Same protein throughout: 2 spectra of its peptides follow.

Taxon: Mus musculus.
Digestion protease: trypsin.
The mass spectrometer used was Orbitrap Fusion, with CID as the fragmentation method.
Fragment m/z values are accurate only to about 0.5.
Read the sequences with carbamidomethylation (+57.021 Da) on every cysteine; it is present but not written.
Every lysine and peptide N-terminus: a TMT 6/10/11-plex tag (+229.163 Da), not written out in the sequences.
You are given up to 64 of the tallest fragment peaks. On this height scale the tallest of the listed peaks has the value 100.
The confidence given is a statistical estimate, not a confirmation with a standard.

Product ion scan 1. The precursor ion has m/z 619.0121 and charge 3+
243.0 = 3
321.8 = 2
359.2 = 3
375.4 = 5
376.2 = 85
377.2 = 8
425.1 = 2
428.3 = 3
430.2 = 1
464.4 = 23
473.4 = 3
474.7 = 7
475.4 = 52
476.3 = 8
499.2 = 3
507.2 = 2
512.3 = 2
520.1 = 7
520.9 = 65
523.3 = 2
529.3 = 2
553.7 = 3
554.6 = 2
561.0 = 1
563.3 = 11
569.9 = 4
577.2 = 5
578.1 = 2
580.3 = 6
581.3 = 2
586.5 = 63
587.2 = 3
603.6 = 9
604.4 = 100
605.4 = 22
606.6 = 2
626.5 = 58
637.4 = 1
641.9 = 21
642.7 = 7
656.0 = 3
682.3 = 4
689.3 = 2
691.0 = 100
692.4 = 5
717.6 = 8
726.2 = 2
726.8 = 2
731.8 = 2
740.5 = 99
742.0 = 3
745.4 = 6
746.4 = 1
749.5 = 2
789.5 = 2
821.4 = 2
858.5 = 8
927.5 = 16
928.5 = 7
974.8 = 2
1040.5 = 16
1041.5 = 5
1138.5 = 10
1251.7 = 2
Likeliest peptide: DLATDLS(ph)LIEVK [almost certain]
Peaks accounted for: y1 (376.2) | y1 isotope (377.2) | b7-H3PO4++ (464.4) | y2 (475.4) | y2 isotope (476.3) | y7-H3PO4++ (507.2) | b8-H3PO4++ (520.9) | b3 (529.3) | b8++ (569.9) | prec-H3PO4+++ (586.5) | y3 (604.4) | y3 isotope (605.4) | b9++ (626.5) | b10-H3PO4++ (641.9) | b10++ (691.0) | y4 (717.6) | b11++ (740.5) | b5 (745.4) | b5 isotope (746.4) | b6 (858.5) | b7-H3PO4 (927.5) | b7-H3PO4 isotope (928.5) | b8-H3PO4 (1040.5) | b8-H3PO4 isotope (1041.5) | b8 (1138.5) | b9 (1251.7)

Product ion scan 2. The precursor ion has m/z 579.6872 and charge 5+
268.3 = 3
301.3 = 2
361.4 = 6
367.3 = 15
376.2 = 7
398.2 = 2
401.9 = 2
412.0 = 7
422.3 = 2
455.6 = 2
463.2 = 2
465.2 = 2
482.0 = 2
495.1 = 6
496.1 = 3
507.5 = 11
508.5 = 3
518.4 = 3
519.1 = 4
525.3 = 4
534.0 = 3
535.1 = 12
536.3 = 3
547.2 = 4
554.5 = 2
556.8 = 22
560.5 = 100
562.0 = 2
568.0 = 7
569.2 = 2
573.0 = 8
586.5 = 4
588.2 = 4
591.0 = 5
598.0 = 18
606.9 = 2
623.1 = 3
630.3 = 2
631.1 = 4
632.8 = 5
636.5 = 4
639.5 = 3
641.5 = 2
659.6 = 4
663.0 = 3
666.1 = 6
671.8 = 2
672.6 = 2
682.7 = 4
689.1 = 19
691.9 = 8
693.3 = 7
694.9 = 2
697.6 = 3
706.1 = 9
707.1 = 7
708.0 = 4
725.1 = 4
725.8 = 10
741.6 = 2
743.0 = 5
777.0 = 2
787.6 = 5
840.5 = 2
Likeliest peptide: APHWTSASLTEAAAHPHS(ph)PEMK [almost certain]
Peaks accounted for: b1 (301.3) | y4++ (367.3) | y1 (376.2) | b2 (398.2) | y2 (507.5) | y2 isotope (508.5) | b3 (535.1) | b3 isotope (536.3) | prec-H3PO4^5 (560.5) | y17+++ (691.9) | b11++ (706.1) | y18+++ (725.8)

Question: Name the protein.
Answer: Microtubule-associated protein 2 (Map2, P20357).